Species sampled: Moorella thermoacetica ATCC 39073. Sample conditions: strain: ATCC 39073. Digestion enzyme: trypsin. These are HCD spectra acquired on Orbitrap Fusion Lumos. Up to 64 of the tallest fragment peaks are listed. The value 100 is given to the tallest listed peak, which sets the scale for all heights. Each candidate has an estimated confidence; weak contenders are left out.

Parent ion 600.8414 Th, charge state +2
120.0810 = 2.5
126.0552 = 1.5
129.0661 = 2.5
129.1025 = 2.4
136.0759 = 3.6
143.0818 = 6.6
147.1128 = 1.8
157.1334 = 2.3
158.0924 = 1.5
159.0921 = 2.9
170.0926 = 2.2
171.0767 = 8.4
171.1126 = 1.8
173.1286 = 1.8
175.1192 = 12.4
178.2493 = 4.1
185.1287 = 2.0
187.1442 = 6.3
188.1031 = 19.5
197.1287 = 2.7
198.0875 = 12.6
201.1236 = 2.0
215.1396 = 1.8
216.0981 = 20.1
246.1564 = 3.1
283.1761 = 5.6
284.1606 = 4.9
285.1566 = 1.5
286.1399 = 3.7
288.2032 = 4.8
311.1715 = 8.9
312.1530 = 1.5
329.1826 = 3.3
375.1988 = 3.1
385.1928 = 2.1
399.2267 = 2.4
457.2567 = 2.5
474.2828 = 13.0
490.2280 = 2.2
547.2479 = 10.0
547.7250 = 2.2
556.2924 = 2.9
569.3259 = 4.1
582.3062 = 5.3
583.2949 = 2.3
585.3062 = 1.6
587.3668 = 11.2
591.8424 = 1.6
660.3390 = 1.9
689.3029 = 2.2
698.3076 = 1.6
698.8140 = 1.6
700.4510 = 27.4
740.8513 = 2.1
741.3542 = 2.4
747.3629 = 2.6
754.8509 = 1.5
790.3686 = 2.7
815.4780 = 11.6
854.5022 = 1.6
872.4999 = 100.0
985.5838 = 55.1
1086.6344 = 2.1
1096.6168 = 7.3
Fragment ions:
  175.1192 y1+
  288.2032 y2+
  474.2828 y3+
  587.3668 y4+
  700.4510 y5+
  815.4780 y6+
  872.4999 y7+
  985.5838 y8+
  1086.6344 y9+
  216.0981 b2+
  329.1826 b3+
  158.0924 y1-NH3+
  457.2567 y3-NH3+
  198.0875 b2-H2O+
  311.1715 b3-H2O+
  312.1530 b3-NH3+
  188.1031 a2+
  171.1126 IG internal
  187.1442 TI-CO internal
  197.1287 TI-H2O internal
  215.1396 TI internal
  286.1399 IGD internal
  399.2267 IGDL internal
  159.0921 immonium W
Sequences that fit:
* NTIGDLLWLR [secure]
Mods: none
Calculated mass: 1199.6663 Da
Mass error: +1.7 ppm
Intensity explained: 73%
Precursor neutral mass: 1199.668 Da
Order taken from the database: none